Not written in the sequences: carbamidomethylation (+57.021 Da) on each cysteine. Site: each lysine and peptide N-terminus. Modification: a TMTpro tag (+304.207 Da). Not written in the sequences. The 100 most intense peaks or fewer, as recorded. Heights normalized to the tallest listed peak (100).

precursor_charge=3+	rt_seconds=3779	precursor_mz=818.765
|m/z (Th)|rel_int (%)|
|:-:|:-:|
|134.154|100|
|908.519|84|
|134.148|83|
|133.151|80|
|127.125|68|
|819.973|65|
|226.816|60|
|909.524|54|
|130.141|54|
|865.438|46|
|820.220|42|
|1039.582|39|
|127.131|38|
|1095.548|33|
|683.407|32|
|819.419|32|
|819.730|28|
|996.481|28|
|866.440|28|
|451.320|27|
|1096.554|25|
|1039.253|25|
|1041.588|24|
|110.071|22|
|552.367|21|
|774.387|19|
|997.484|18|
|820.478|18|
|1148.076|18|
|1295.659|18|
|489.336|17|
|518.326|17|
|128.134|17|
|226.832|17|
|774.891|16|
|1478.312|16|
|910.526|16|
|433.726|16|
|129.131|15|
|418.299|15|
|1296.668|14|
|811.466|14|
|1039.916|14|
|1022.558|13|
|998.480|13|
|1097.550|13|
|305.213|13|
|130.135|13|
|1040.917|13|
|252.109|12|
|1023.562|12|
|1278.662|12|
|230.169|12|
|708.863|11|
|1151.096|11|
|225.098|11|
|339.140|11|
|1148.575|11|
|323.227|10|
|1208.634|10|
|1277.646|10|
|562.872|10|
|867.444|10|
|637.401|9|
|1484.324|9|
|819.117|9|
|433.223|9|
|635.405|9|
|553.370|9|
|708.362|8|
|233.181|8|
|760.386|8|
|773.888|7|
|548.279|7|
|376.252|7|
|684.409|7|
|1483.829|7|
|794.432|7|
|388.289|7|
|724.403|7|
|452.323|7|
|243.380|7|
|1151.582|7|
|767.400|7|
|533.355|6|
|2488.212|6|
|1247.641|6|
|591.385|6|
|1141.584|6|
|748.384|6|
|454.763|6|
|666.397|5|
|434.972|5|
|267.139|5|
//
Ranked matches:
  LATCDMVISHNPQMTK (prob. 0.99)
Molecular formula: C92[13C]14H178N24[15N]4O31S3
Share of listed intensity explained: 61%
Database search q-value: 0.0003
Order taken from the database: T3-D5
Ion assignments: 110.071 -> imm(H); 127.125 -> reporter; 127.131 -> reporter; 128.134 -> reporter; 129.131 -> reporter; 130.135 -> reporter; 130.141 -> reporter; 133.151 -> reporter; 134.148 -> reporter; 134.154 -> reporter; 225.098 -> internal SH; 252.109 -> internal HN; 305.213 -> whole tag; 339.140 -> internal SHN; 418.299 -> b1; 451.320 -> y1; 452.323 -> y1 iso1; 454.763 -> y5^2+; 489.336 -> b2; 552.367 -> y2; 553.370 -> y2 iso1; 683.407 -> y3; 684.409 -> y3 iso1; 773.888 -> b11^2+; 794.432 -> y4-17; 811.466 -> y4; 865.438 -> b5; 866.440 -> b5 iso1; 867.444 -> b5 iso2; 908.519 -> y5; 909.524 -> y5 iso1; 910.526 -> y5 iso2; 996.481 -> b6; 997.484 -> b6 iso1; 998.480 -> b6 iso2; 1022.558 -> y6; 1023.562 -> y6 iso1; 1095.548 -> b7; 1096.554 -> b7 iso1; 1097.550 -> b7 iso2; 1208.634 -> b8; 1277.646 -> b9-18; 1295.659 -> b9; 1296.668 -> b9 iso1

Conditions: The protein sample was treated with trypsin for digestion. Mass spectrometer used: Orbitrap Fusion Lumos.